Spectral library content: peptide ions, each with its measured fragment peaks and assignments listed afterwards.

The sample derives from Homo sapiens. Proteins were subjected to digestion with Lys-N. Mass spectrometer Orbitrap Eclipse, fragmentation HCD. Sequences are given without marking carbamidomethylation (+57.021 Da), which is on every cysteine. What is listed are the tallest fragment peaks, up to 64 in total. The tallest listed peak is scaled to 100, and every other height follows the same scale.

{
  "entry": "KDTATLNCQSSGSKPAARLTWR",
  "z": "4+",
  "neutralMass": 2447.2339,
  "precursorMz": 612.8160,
  "mass_to_charge": [129.102, 129.114, 133.043, 175.119, 178.064, 199.071, 226.118, 228.133, 229.038, 244.130, 275.081, 345.177, 407.206, 414.906, 416.215, 443.918, 452.716, 472.930, 485.779, 486.287, 499.251, 509.940, 510.273, 517.259, 526.943, 527.270, 557.277, 563.281, 568.957, 569.293, 593.349, 601.296, 604.060, 604.300, 604.555, 607.300, 608.561, 608.814, 621.856, 630.345, 656.360, 656.872, 665.372, 667.344, 691.365, 699.885, 700.375, 708.887, 726.375, 727.365, 744.386, 763.908, 764.404, 772.917, 773.909, 844.428, 852.934, 901.448, 904.414, 909.953, 953.537, 954.527, 966.996, 1017.526],
  "i": [36, 4, 14, 6, 6, 4, 4, 4, 5, 8, 5, 4, 4, 4, 6, 8, 6, 5, 15, 10, 10, 6, 8, 14, 4, 4, 6, 6, 6, 8, 8, 6, 4, 9, 10, 5, 12, 9, 33, 17, 4, 5, 65, 3, 4, 6, 7, 100, 3, 8, 16, 5, 15, 24, 12, 5, 15, 4, 6, 12, 6, 4, 5, 4],
  "ion": ["", "imm. R", "imm. C(cam)", "y1", "", "", "b2-H2O", "internal-LN", "", "b2", "internal-NC", "b3", "", "y11^3+", "b4", "y12^3+", "b8^2+", "y13^3+", "y8^2+", "", "b5-H2O", "", "", "b5", "", "", "", "", "y15^3+", "y15^3+ M+1", "y10^2+", "", "", "", "", "", "prec-NH3^4+", "prec-NH3^4+ M+1", "y11^2+", "b6", "y12-H2O^2+", "", "y12^2+", "", "", "y13-H2O^2+", "y13-NH3^2+", "y13^2+", "b7-H2O", "b7-NH3", "b7", "y14-H2O^2+", "y14-NH3^2+", "y14^2+", "", "y15-NH3^2+", "y15^2+", "y16-NH3^2+", "b8", "y16^2+", "y8-NH3", "", "", ""]
}
Estimated probability: 99%

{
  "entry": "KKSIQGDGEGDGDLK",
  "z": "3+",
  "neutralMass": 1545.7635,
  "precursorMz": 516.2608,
  "mass_to_charge": [129.102, 147.113, 229.036, 260.197, 359.922, 370.702, 432.242, 604.290, 733.328, 782.414, 790.355, 905.386, 962.402, 963.389],
  "i": [100, 33, 69, 71, 17, 17, 21, 87, 17, 24, 70, 39, 51, 22],
  "ion": ["b2^2+", "y1", "", "y2", "", "b7-NH3^2+", "y4", "y6", "y7", "", "y8", "y9", "y10", ""]
}
Estimated probability: 99%

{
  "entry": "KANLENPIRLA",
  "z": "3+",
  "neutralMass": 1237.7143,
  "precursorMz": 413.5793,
  "mass_to_charge": [120.081, 129.102, 130.050, 132.495, 200.139, 229.023, 285.192, 296.173, 297.156, 314.182, 325.185, 359.239, 382.245, 399.272, 410.241, 427.266, 472.322, 482.302, 510.047, 511.294, 556.307, 569.375, 638.404, 670.355, 683.416, 694.385],
  "i": [10, 18, 10, 6, 8, 14, 50, 7, 15, 8, 37, 21, 10, 12, 11, 21, 40, 5, 6, 6, 19, 100, 12, 7, 16, 15],
  "ion": ["", "", "", "", "b2", "", "y5^2+", "b3-H2O", "b3-NH3", "b3", "internal-NPI", "y3", "", "a4", "b4-NH3", "b4", "y4", "", "", "y9-H2O^2+", "b5", "y5", "", "b6", "y6", ""]
}
Estimated probability: 99%

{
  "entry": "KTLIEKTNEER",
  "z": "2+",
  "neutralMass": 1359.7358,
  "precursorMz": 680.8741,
  "mass_to_charge": [129.102, 140.978, 175.119, 187.144, 195.111, 197.164, 199.181, 212.138, 213.123, 215.139, 227.176, 229.025, 230.149, 244.983, 281.196, 299.206, 304.161, 307.215, 325.224, 328.226, 343.232, 394.120, 428.324, 438.305, 444.216, 448.641, 453.219, 454.268, 456.318, 503.285, 509.759, 547.243, 561.284, 566.301, 585.356, 607.821, 616.825, 648.292, 658.861, 659.340, 659.669, 663.352, 671.870, 672.366, 713.448, 776.388, 887.426, 888.415, 905.428, 947.491, 1018.510, 1057.583, 1131.599, 1186.645, 1198.602, 1214.625, 1215.631, 1232.647, 1362.470],
  "i": [48, 3, 13, 4, 4, 12, 5, 6, 3, 11, 5, 12, 8, 3, 4, 6, 18, 4, 6, 4, 11, 3, 11, 5, 4, 3, 7, 4, 7, 3, 9, 6, 3, 29, 8, 12, 35, 43, 4, 5, 4, 4, 26, 38, 8, 53, 6, 6, 100, 4, 64, 8, 45, 4, 3, 4, 4, 37, 3],
  "ion": ["", "", "y1", "internal-TL-CO", "", "", "internal-LI-CO", "b2-H2O", "b2-NH3", "internal-TL", "internal-LI", "", "b2", "", "", "", "y2", "", "b3-H2O", "", "b3", "", "a4", "b4-H2O", "y7-H2O^2+", "", "y7^2+", "", "b4", "", "y8^2+", "y4", "", "y9^2+", "b5", "y10-H2O^2+", "y10^2+", "y5", "", "", "", "", "prec-H2O^2+", "prec-NH3^2+", "b6", "y6", "y7-H2O", "y7-NH3", "y7", "", "y8", "b9", "y9", "", "", "y10-H2O", "y10-NH3", "y10", ""]
}
Estimated probability: 99%